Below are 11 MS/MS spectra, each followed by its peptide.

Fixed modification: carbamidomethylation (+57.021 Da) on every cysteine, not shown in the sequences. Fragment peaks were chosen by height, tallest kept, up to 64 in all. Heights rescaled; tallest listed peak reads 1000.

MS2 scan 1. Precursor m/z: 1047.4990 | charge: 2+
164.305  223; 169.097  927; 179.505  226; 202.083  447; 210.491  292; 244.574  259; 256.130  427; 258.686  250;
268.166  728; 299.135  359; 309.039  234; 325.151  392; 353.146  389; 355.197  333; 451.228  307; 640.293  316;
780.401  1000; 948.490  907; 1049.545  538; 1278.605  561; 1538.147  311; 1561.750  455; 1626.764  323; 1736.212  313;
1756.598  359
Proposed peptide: NSPAVSM[Oxidation]LGGDTPAHGGPNSVL
Match confidence: high, 90%
From protein: TATA-box-binding protein (tbp-1, P32085)
Ion assignments: 780.40 y8; 948.49 y10; 1049.55 y11; 1278.61 y14; 202.08 b2; 299.14 b3; 353.15 b4-17; 451.23 b5-18; 169.10 int PA; 256.13 int SPA; 268.17 int PAV; 355.20 int SPAV

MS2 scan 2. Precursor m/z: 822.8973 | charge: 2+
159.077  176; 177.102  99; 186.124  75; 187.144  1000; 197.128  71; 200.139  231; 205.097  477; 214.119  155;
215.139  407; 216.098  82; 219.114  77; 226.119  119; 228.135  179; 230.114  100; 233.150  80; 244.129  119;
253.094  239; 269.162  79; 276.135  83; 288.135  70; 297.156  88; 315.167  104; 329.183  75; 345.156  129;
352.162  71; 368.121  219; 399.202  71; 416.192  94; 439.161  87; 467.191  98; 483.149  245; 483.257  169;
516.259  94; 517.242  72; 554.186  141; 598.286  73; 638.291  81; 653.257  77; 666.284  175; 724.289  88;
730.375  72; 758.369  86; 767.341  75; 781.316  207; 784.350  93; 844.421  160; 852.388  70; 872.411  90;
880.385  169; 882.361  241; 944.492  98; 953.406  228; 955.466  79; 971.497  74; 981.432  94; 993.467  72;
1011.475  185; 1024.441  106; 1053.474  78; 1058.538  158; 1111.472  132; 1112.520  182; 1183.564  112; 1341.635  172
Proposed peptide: FGVSAATGGLADDHDVL
Match confidence: very high, 99%
From protein: ERGIC-53-like protein (ile-1, G5EDE8)
Ion assignments: 483.26 y4; 598.29 y5; 784.35 y7; 1011.48 y10; 1112.52 y11; 1183.56 y12; 1341.64 y14; 205.10 b2; 993.47 y10-18; 177.10 a2

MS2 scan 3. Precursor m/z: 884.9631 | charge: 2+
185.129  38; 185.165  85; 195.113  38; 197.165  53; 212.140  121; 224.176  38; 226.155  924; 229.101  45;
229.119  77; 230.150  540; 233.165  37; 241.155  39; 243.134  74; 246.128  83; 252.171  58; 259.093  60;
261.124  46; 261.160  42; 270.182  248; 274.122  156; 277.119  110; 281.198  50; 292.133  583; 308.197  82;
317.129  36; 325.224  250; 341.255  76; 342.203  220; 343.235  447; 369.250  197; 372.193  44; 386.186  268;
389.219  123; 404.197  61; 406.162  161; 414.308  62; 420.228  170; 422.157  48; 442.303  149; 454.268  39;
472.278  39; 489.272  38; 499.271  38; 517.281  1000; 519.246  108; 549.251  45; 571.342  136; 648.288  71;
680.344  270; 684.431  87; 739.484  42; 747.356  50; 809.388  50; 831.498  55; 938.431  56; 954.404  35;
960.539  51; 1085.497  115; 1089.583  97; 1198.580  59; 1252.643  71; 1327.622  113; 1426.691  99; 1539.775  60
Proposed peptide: TKLVELFEEYPKCL
Match confidence: very high, 99%
From protein: Large ribosomal subunit protein uL10 (rplp-0, Q93572)
Ion assignments: 292.13 y2; 420.23 y3; 517.28 y4; 680.34 y5; 809.39 y6; 938.43 y7; 1085.50 y8; 1198.58 y9; 1327.62 y10; 1426.69 y11; 1539.78 y12; 230.15 b2; 343.24 b3; 442.30 b4; 571.34 b5; 684.43 b6; 831.50 b7; 960.54 b8; 1089.58 b9; 1252.64 b10; 274.12 y2-18; 499.27 y4-18; 212.14 b2-18; 325.22 b3-18; 414.31 a4; 226.16 int PK; 229.12 int VE; 233.17 int LF-28; 243.13 int EL; 259.09 int EE; 261.12 int YP; 261.16 int LF; 277.12 int FE; 341.26 int KLV; 342.20 int LVE; 386.19 int PKC; 389.22 int YPK; 406.16 int FEE; 422.16 int EEY; 489.27 int VELF; 519.25 int ELFE; 549.25 int YPKC

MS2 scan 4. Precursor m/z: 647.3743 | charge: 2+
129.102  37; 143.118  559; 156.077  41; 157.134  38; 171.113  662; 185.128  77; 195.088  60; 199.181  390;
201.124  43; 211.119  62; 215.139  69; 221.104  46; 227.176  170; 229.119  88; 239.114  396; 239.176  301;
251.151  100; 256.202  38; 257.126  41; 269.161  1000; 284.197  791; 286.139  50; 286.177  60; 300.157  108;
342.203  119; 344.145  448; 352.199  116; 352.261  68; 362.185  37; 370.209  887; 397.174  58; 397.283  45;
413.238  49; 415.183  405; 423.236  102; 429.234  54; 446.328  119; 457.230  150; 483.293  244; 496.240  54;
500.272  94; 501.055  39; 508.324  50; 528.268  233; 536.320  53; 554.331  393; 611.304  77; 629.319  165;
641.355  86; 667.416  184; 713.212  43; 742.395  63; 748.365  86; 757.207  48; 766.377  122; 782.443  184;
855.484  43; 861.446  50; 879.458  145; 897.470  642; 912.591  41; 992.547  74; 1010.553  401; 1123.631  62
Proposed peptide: GLLLDDIAITHL
Match confidence: very high, 99%
From protein: Mitochondrial prohibitin complex protein 1 (phb-1, Q9BKU4)
Ion assignments: 269.16 y2; 370.21 y3; 483.29 y4; 554.33 y5; 667.42 y6; 782.44 y7; 897.47 y8; 1010.55 y9; 1123.63 y10; 171.11 b2; 284.20 b3; 397.28 b4; 251.15 y2-18; 352.20 y3-18; 536.32 y5-18; 879.46 y8-18; 992.55 y9-18; 143.12 a2; 256.20 a3; 157.13 int IA-28; 185.13 int IA; 199.18 int LL-28; 201.12 int LD-28; 211.12 int TH-28; 215.14 int IT; 221.10 int TH-18; 227.18 int LL; 229.12 int LD; 239.11 int TH; 286.18 int AIT; 300.16 int DIA; 342.20 int LLD; 344.15 int LDD; 413.24 int DIAI; 415.18 int DDIA; 423.24 int AITH; 457.23 int LLDD

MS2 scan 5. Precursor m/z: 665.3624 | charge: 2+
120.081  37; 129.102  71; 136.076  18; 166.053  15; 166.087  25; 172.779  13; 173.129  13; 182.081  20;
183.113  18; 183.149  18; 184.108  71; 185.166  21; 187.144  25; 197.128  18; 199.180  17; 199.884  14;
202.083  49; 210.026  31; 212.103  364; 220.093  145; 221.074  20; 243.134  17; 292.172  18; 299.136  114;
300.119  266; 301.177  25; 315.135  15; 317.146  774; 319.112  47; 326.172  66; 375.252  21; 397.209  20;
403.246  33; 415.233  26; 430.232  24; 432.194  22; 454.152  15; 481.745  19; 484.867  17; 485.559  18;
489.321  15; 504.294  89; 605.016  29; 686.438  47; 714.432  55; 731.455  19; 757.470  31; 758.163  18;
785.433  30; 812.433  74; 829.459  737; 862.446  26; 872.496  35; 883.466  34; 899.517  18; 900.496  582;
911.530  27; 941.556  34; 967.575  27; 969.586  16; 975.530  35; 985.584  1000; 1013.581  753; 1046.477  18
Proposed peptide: RFVTPIDALPNS
Match confidence: very high, 99%
From protein: Transcription initiation factor IIB (ttb-1, O16991)
Ion assignments: 220.09 y2; 317.15 y3; 430.23 y4; 403.25 b3; 504.29 b4; 714.43 b6; 829.46 b7; 415.23 b7^2; 900.50 b8; 1013.58 b9; 202.08 y2-18; 299.14 y3-18; 300.12 y3-17; 812.43 b7-17; 883.47 b8-17; 375.25 a3; 686.44 a6; 872.50 a8; 985.58 a9; 184.11 int PN-28; 212.10 int PN; 326.17 int PID; 397.21 int PIDA; 120.08 Imm-F

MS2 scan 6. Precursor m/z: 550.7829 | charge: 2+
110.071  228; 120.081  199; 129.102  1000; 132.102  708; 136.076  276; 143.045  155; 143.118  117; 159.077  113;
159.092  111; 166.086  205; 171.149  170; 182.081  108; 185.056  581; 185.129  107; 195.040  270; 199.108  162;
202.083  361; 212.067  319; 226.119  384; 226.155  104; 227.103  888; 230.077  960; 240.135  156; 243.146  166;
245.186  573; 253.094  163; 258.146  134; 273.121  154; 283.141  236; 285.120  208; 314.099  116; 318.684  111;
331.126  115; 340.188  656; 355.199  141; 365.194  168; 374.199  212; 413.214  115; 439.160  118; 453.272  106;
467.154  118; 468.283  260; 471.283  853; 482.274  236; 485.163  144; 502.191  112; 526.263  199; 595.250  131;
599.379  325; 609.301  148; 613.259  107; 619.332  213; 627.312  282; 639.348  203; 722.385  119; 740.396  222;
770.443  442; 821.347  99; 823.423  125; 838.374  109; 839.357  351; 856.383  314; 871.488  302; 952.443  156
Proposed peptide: DNTGNKPELL
Match confidence: very high, 99%
From protein: SAP domain-containing protein (CELE_Y53G8AR.6, Q9N3G0)
Ion assignments: 132.10 y1; 245.19 y2; 471.28 y4; 599.38 y5; 770.44 y7; 871.49 y8; 230.08 b2; 331.13 b3; 502.19 b5; 856.38 b8; 453.27 y4-18; 212.07 b2-18; 314.10 b3-17; 485.16 b5-17; 613.26 b6-17; 838.37 b8-18; 839.36 b8-17; 952.44 b9-17; 202.08 a2; 273.12 int NTG; 340.19 int PEL; 355.20 int KPE; 468.28 int KPEL

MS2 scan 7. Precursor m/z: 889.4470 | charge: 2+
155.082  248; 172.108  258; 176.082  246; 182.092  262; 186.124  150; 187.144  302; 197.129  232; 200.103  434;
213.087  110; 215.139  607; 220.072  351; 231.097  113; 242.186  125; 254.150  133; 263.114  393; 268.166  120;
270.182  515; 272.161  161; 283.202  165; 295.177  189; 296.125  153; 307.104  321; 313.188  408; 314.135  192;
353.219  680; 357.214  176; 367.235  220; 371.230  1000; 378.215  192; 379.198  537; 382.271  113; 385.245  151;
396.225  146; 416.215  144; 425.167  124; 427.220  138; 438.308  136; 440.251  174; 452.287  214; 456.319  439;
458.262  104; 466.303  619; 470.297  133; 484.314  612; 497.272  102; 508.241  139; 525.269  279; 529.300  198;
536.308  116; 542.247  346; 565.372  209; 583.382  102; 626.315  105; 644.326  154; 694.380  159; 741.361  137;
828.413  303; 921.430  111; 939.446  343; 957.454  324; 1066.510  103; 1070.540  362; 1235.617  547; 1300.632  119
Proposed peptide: QALTEPSELDTGKELF
Match confidence: high, 90%
From protein: Heat shock protein 90 (hsp-90, Q18688)
Ion assignments: 536.31 y4; 694.38 y6; 1235.62 y11; 200.10 b2; 313.19 b3; 182.09 b2-18; 295.18 b3-18; 396.23 b4-18; 525.27 b5-18; 1066.51 b10-18; 741.36 b14-18^2; 172.11 a2

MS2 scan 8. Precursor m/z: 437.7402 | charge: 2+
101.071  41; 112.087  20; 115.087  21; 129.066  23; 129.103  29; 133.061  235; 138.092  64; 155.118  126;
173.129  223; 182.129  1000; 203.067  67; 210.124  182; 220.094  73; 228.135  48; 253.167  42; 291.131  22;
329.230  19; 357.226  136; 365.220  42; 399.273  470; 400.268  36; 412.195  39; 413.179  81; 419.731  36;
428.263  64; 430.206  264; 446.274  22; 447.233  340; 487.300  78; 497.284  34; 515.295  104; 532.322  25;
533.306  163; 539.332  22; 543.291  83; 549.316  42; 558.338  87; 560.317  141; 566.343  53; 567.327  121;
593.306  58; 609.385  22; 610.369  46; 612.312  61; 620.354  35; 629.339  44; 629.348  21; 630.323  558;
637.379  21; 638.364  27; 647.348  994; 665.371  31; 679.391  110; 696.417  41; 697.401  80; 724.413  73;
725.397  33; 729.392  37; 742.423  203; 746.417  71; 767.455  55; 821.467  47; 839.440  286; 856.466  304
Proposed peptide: QVSIRASN
Match confidence: very high, 99%
From protein: Small ribosomal subunit protein RACK1 (rack-1, Q21215)
Ion assignments: 133.06 y1; 220.09 y2; 291.13 y3; 447.23 y4; 560.32 y5; 647.35 y6; 746.42 y7; 228.14 b2; 742.42 b7; 203.07 y2-17; 430.21 y4-17; 543.29 y5-17; 629.34 y6-18; 630.32 y6-17; 729.39 y7-17; 210.12 b2-18; 566.34 b5-18; 567.33 b5-17; 637.38 b6-18; 638.36 b6-17; 724.41 b7-18; 725.40 b7-17; 101.07 a1; 357.23 int SIR; 428.26 int SIRA; 112.09 Imm-R-17

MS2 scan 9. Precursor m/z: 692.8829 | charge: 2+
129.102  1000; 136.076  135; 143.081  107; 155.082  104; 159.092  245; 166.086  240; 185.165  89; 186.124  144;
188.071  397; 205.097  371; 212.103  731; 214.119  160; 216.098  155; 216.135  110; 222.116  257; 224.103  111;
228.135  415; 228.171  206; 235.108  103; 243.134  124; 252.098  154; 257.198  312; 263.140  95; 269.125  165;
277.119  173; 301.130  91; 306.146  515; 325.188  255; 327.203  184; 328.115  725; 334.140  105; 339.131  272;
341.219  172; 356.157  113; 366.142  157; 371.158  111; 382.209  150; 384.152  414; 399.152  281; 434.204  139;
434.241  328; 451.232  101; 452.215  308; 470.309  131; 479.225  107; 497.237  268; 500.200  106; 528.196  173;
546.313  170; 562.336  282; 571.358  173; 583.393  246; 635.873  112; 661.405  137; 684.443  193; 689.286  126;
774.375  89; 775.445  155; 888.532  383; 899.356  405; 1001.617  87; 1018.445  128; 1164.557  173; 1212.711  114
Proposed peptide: DGPNIINVKKTW
Match confidence: very high, 99%
From protein: Small ribosomal subunit protein uS2 (rps-0, P46769)
Ion assignments: 205.10 y1; 306.15 y2; 434.24 y3; 562.34 y4; 661.41 y5; 775.45 y6; 888.53 y7; 1001.62 y8; 1212.71 y10; 384.15 b4; 497.24 b5; 252.10 b3-18; 366.14 b4-18; 479.23 b5-18; 356.16 a4; 269.13 int GPN; 325.19 int PNI; 327.20 int INV; 341.22 int NII; 382.21 int GPNI; 470.31 int NVKK; 159.09 Imm-W

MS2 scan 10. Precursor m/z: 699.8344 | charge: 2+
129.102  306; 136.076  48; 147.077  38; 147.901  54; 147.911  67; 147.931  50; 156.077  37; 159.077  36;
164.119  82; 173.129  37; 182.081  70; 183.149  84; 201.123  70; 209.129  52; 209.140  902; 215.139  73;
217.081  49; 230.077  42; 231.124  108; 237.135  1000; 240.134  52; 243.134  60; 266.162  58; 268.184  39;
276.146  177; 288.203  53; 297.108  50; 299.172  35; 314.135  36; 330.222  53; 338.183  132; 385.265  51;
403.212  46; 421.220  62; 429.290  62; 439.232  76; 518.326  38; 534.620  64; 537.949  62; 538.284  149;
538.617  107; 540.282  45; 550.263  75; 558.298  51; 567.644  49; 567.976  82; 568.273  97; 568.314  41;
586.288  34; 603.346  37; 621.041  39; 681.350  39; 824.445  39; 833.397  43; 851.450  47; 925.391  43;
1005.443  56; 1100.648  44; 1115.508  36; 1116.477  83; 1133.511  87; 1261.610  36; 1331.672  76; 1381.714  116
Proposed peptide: HKQGDDDSIDRL
Match confidence: high, 90%
From protein: Innexin (inx-13, O44887)
Ion assignments: 288.20 y2; 603.35 y5; 833.40 y7; 1005.44 y9; 1133.51 y10; 1261.61 y11; 266.16 b2; 1115.51 y10-18; 1116.48 y10-17

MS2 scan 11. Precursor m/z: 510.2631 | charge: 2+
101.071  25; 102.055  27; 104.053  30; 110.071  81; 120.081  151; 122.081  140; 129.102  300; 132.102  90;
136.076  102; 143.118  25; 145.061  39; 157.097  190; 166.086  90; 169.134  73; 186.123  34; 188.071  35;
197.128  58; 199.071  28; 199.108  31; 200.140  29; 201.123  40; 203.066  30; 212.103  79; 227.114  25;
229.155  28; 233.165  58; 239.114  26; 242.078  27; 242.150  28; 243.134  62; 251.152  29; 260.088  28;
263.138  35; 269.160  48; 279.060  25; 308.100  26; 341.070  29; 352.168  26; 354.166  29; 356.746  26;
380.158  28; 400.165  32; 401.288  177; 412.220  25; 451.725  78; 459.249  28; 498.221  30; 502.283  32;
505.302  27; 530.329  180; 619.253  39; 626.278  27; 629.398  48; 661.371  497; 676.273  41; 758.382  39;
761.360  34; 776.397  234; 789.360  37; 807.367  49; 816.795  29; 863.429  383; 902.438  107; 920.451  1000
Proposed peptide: VGSDMERLL
Match confidence: very high, 99%
From protein: Coiled-coil domain-containing protein 51 (CELE_ZC477.3, H2KZ70)
Ion assignments: 132.10 y1; 401.29 y3; 530.33 y4; 661.37 y5; 776.40 y6; 863.43 y7; 920.45 y8; 157.10 b2; 758.38 y6-18; 902.44 y8-18; 451.73 y8-18^2; 129.10 a2; 145.06 int GS; 203.07 int SD; 242.08 int GSD-18; 260.09 int GSD; 102.06 Imm-E; 104.05 Imm-M

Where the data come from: This one is from Caenorhabditis elegans. Protein digestion was performed with chymotrypsin.